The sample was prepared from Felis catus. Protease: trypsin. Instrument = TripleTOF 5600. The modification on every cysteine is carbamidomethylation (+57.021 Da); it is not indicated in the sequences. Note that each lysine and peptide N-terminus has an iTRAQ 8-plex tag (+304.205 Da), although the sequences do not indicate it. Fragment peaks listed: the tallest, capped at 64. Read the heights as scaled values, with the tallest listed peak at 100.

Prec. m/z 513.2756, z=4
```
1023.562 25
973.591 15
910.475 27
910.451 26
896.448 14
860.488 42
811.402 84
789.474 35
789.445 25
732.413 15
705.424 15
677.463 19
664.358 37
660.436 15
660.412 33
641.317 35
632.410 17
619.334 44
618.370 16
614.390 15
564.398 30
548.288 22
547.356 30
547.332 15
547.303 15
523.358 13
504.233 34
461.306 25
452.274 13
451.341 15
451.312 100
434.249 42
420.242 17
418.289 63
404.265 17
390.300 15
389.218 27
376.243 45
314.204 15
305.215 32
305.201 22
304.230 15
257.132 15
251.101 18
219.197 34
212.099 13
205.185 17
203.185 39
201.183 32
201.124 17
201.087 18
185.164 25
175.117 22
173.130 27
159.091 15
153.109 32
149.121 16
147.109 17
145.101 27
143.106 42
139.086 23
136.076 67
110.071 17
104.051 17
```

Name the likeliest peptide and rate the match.
IMDYSLLVGIHDVDR
Estimated confidence: 99%

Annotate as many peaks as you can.
immonium M at 104.051 | immonium H at 110.071 | immonium Y at 136.076 | y1 at 175.117 | internal SLL at 314.204 | y3 at 389.218 | a1 at 390.300 | b1 at 418.289 | y4 at 504.233 | b3 at 664.358 | y7 at 811.402 | b5-H2O at 896.448 | y8 at 910.475 | y9 at 1023.562

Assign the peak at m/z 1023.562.
The m/z 1023.562 peak is y9, meaning the last 9 residues (LVGIHDVDR), charge 1+.

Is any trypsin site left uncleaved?
Missed sites: 0.

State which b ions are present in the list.
b1 and b3.

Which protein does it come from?
PIPK domain-containing protein (PIP4K2B, A0ABI8AED8), residues 276 to 290.